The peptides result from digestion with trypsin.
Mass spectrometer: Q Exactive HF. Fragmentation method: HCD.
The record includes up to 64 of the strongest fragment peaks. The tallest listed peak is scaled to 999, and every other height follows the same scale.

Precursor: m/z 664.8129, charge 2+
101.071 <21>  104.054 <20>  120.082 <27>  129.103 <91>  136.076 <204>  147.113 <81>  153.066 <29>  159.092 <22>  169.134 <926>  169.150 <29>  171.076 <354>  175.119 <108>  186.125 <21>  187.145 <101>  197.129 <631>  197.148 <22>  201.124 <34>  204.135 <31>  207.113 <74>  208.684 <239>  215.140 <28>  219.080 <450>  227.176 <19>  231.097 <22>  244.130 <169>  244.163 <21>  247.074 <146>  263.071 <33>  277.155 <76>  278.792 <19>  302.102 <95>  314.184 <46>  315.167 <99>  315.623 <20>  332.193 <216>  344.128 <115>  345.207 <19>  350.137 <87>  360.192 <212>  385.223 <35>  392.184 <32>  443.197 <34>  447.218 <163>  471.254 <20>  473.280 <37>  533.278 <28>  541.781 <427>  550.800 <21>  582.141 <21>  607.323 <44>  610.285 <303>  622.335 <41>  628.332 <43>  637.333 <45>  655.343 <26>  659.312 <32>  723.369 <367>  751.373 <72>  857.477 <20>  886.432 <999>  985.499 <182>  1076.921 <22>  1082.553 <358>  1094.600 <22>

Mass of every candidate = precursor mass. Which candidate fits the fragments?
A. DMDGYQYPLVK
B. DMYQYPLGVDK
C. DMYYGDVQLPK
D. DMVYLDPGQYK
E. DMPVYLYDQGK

Answer: E
A count of matched b and y ions gives 4 for A, 4 for B, 5 for C, 4 for D and 13 for E.

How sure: 99%
Fragment assignments: 101.071: imm Q; 104.054: imm M; 129.103: y1-H2O; 136.076: imm Y; 147.113: y1; 169.134: int(PV-CO); 186.125: y2-H2O; 197.129: int(PV); 204.135: y2; 219.080: a2; 247.074: b2; 277.155: int(YL); 314.184: y3-H2O; 315.167: y3-NH3; 332.193: y3; 344.128: b3; 360.192: int(PVY); 392.184: int(LYD); 443.197: b4; 447.218: y4; 473.280: int(PVYL); 541.781: y9^2+; 610.285: y5; 723.369: y6; 886.432: y7; 985.499: y8; 1082.553: y9